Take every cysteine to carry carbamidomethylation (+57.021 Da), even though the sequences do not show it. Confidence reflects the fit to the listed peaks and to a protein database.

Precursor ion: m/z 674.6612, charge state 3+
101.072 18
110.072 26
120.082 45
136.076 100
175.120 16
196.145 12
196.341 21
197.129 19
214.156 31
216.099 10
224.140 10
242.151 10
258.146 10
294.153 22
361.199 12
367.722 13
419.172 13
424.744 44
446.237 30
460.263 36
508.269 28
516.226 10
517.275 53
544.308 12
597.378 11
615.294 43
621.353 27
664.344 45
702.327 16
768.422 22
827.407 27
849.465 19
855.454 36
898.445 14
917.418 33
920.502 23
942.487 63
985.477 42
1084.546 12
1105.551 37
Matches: {"M(+15.99)RDPVSSQYSSFLFWR": "99%"}
Modified residues: oxidation on M1; Theoretical neutral mass: 2020.9465 Da; Explained intensity: 51%; Cleavages seen: 12 of 15; Protein: Protein AF1q (MLLT11, Q13015); Protein positions: 1-16; Protein's organism: Homo sapiens; Measured neutral mass: 2020.962 Da; Stretches of unproven order: M1-D3, S7-Q8
Ions assigned: {"immonium Q": 101.072, "immonium F": 120.082, "immonium Y": 136.076, "y1": 175.120, "PV internal": 197.129, "SQ internal": 216.099, "y2": 361.199, "b3": 419.172, "y3": 508.269, "b4": 516.226, "b5": 615.294, "y4": 621.353, "b6": 702.327, "y5": 768.422, "y6": 855.454, "b8": 917.418, "y7": 942.487, "y8": 1105.551}
Probably mixed in: QLLLFHNAVSAYFAGNQK [z=3] - b2 242.151, y4 446.237, y5 517.275, y6 664.344, y7 827.407, y8 898.445, y9 985.477, y10 1084.546

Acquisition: The biological source of the sample is Homo sapiens. Recorded for this sample: strain: HEK293; material: cells; fraction: 13. Enzymatic digestion was performed using trypsin. Precursor fragmentation: HCD.